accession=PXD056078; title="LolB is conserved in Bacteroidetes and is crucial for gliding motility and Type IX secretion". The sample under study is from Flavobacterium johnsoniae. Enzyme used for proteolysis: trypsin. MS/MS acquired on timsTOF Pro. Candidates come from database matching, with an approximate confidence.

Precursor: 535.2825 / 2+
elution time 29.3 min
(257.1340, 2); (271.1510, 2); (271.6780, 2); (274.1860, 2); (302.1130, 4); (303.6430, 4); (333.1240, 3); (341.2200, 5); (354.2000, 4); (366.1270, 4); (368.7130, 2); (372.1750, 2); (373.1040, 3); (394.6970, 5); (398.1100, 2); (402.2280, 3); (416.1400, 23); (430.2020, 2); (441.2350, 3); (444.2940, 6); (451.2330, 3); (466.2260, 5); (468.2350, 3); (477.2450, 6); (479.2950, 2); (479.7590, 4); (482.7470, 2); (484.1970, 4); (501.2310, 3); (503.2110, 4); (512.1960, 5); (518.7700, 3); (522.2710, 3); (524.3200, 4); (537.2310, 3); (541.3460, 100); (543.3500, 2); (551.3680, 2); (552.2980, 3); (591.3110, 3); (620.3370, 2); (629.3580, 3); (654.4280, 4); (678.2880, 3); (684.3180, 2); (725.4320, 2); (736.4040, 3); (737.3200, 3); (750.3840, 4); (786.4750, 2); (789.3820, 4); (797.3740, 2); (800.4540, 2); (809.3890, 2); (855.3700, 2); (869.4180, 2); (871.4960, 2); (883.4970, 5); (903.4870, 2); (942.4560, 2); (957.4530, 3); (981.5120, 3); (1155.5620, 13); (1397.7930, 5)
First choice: ADNDLPGIVR (0.99)
Molecular formula: C45H76N14O16
Calculated monoisotopic mass: 1068.5564 Da
Intensity explained: 46%
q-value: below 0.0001
Protein match: Mannonate dehydratase (uxuA, A5FC71)
Residues: 288-297
Measured neutral mass: 1068.550 Da
Residues the ladder does not order: A1-D2, N3-D4, G7-I8, V9-R10
Peak labels:
(257.1340, 2) unknown; (271.1510, 2) unknown; (271.6780, 2) unknown; (274.1860, 2) y_2; (302.1130, 4) unknown; (303.6430, 4) unknown; (333.1240, 3) unknown; (341.2200, 5) unknown; (354.2000, 4) unknown; (366.1270, 4) unknown; (368.7130, 2) unknown; (372.1750, 2) unknown; (373.1040, 3) unknown; (394.6970, 5) unknown; (398.1100, 2) unknown; (402.2280, 3) unknown; (416.1400, 23) b_4; (430.2020, 2) unknown; (441.2350, 3) unknown; (444.2940, 6) y_4; (451.2330, 3) unknown; (466.2260, 5) unknown; (468.2350, 3) unknown; (477.2450, 6) unknown; (479.2950, 2) unknown; (479.7590, 4) unknown; (482.7470, 2) unknown; (484.1970, 4) unknown; (501.2310, 3) unknown; (503.2110, 4) unknown; (512.1960, 5) b_5-NH3; (518.7700, 3) unknown; (522.2710, 3) unknown; (524.3200, 4) y_5-NH3; (537.2310, 3) unknown; (541.3460, 100) y_5; (543.3500, 2) unknown; (551.3680, 2) unknown; (552.2980, 3) unknown; (591.3110, 3) unknown; (620.3370, 2) unknown; (629.3580, 3) unknown; (654.4280, 4) y_6; (678.2880, 3) unknown; (684.3180, 2) unknown; (725.4320, 2) unknown; (736.4040, 3) unknown; (737.3200, 3) unknown; (750.3840, 4) unknown; (786.4750, 2) unknown; (789.3820, 4) unknown; (797.3740, 2) unknown; (800.4540, 2) unknown; (809.3890, 2) unknown; (855.3700, 2) unknown; (869.4180, 2) unknown; (871.4960, 2) unknown; (883.4970, 5) y_8; (903.4870, 2) unknown; (942.4560, 2) unknown; (957.4530, 3) unknown; (981.5120, 3) unknown; (1155.5620, 13) unknown; (1397.7930, 5) unknown